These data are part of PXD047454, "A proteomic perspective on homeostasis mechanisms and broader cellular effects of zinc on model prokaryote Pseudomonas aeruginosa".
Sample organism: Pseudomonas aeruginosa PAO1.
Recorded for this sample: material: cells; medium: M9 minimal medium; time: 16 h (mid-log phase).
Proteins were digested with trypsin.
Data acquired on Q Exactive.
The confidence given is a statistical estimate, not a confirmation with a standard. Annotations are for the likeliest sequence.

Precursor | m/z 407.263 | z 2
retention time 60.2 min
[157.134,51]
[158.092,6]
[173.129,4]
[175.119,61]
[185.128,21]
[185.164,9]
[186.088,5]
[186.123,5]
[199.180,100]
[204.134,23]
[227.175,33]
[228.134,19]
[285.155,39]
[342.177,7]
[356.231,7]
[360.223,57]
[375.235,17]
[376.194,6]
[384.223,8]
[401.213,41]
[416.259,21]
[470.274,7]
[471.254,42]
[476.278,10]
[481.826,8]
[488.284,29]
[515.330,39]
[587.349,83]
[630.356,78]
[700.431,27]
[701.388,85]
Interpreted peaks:
int. QG-CO: 158.092
int. QG: 186.088
y2-H2O: 186.123
a2: 199.180
y2: 204.134
b2: 227.175
int. VQ: 228.134
int. VQG: 285.155
int. QGVG: 342.177
y4: 360.223
int. VQGV: 384.223
y5-NH3: 471.254
y5: 488.284
y6: 587.349
y7: 700.431
Peptide: LLVQGVGK
Est. probability: 99%
Modified residues: none; Formula: C37H68N10O10; Backbone bonds with an ion: 5 of 7; Protein: Zinc chaperone CobW (cobW, Q9HZQ2); Protein positions: 327-334; Protein's organism: Pseudomonas aeruginosa